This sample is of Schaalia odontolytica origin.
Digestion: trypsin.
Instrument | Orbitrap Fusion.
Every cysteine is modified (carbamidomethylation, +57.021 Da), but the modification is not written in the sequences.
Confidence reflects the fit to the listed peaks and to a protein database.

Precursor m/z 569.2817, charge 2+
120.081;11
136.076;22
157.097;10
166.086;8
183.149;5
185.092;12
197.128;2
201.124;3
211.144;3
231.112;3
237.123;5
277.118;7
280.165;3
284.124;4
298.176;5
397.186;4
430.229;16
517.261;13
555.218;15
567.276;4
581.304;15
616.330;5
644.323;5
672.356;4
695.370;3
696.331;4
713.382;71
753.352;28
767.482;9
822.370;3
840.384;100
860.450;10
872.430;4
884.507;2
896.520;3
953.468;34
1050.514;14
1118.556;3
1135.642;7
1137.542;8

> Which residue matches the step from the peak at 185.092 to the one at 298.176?
Delta = 113.084; match: leucine or isoleucine (L/I) (residue mass 113.084).

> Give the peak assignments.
{"y5": 581.304, "y6 +D": 696.331, "y7 +G": 753.352, "y8 +S": 840.384, "y9 +I": 953.468, "y10 +P": 1050.514, "b2 +SP": 185.092, "b3 +I": 298.176, "y8-H2O": 822.370, "b3-H2O": 280.165, "a2": 157.097, "internal-PI-CO": 183.149, "internal-IS": 201.124, "internal-PI": 211.144, "immonium F": 120.081}

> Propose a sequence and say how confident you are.
SPISGDSFTAR
Reliability: 99%

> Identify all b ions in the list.
b2 and b3.

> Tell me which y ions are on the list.
y5, y6, y7, y8, y9 and y10.

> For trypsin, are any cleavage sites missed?
The peptide contains none.

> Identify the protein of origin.
Prolyl oligopeptidase family serine peptidase (FOC40_05445, A0A857AA30), residues 13 to 23; the same sequence is also encoded elsewhere (other genes: 3).